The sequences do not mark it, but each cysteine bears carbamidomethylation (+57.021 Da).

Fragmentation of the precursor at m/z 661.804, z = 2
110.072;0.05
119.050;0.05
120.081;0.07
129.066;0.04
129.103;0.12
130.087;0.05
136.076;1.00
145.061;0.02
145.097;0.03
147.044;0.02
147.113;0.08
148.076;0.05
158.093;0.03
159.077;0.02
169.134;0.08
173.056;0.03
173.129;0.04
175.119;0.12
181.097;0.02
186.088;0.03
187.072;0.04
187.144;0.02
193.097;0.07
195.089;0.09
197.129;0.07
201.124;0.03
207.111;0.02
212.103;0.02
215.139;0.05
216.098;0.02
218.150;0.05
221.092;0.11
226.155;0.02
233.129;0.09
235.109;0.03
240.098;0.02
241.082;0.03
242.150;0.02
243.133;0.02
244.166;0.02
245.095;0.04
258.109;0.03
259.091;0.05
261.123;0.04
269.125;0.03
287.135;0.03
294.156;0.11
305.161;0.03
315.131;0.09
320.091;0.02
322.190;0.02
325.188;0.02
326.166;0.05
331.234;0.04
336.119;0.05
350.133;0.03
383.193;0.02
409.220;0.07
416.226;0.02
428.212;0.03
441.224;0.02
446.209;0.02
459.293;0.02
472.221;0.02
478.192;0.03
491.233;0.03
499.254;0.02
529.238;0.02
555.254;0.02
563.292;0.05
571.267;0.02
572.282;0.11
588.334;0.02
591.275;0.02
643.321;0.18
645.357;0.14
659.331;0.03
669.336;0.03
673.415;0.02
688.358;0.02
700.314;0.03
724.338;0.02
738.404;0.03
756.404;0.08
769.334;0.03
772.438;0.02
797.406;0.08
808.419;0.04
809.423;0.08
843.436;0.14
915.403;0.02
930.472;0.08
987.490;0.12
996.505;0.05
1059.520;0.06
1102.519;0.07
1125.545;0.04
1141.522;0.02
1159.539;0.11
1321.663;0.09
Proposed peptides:
#1 YGDGSSLAYSFR, probability 99%
Mods: none | Molecular formula: C59H83N15O20 | Theoretical neutral mass: 1321.5939 Da | Bonds covered: 11 of 11 | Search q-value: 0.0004 | Precursor neutral mass: 1321.593 Da | Order not fixed by the main ion series: none
What each peak is:
120.081	imm F
136.076	imm Y
145.061	GS internal
158.093	y1-NH3
173.056	GD internal
173.129	SL-CO internal
175.119	y1
193.097	a2
201.124	SL internal
207.111	AY-CO internal
221.092	b2
235.109	AY internal
305.161	y2-NH3
322.190	y2
336.119	b3
409.220	y3
555.254	y4-NH3
571.267	y11-H2O 2+
572.282	y4
643.321	y5
756.404	y6
843.436	y7
930.472	y8
987.490	y9
1102.519	y10
1141.522	y11-H2O
1159.539	y11

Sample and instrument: Species listed for the study: Spodoptera frugiperda and Trichoplusia ni. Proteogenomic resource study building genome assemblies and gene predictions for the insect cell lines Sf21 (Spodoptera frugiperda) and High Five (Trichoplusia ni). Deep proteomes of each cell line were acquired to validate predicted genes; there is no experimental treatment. The sample: strain: Sf21; material: cells; extract: tryptic peptides, high pH reversed-phase prefractionated; method: MaxQuant Andromeda peak list, HCD FTMS. Digestion enzyme: trypsin. Fragments with a clear isotope pattern were recalculated as singly charged ions.